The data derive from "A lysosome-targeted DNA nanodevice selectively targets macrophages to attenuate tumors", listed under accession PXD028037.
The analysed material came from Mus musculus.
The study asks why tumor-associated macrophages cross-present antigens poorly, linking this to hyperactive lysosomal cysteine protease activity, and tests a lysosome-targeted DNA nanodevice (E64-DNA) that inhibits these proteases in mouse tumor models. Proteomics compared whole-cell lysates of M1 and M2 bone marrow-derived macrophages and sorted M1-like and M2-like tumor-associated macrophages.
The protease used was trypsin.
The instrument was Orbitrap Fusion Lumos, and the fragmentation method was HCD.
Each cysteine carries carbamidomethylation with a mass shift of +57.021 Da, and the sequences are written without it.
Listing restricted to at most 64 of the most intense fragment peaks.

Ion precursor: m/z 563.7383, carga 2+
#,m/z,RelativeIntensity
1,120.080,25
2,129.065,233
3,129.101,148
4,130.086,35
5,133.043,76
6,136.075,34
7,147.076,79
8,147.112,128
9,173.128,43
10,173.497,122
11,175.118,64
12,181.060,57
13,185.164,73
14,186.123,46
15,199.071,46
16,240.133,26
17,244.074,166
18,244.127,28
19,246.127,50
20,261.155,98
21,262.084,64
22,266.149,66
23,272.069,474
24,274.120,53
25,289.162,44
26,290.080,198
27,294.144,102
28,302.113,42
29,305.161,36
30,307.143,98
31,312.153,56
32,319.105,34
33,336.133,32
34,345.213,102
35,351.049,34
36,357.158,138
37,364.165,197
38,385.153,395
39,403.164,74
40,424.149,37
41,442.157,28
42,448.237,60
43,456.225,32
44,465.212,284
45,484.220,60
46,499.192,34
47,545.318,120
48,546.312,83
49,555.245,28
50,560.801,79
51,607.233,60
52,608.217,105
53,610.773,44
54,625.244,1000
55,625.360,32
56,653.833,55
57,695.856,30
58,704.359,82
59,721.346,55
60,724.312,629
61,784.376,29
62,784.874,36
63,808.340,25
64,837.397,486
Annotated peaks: 129.101 y1-18 | 130.086 y1-17 | 133.043 C(cam) immonium | 147.112 y1 | 246.127 internal CL-28 | 262.084 a2 | 272.069 b2-18 | 274.120 internal CL | 290.080 b2 | 307.143 y2 | 319.105 internal CTG | 364.165 y3 | 385.153 b3-18 | 403.164 b3 | 465.212 y4 | 484.220 b4-18 | 607.233 y5-18 | 608.217 y5-17 | 625.244 y5 | 724.312 y6 | 837.397 y7
Call: ECLVCTGCK
Confidence in the match: 99%
Formula: C43H75N13O16S3
Error: +0.3 ppm
Explained intensity: 63%
Bonds covered: 7 of 8
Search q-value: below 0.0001
Source protein: Four and a half LIM domains protein 3 (Fhl3, Q9R059)
Protein positions: 184-192
Organism: Mus musculus
Neutral mass: 1125.462 Da
Order not shown by the fragments: E1-C2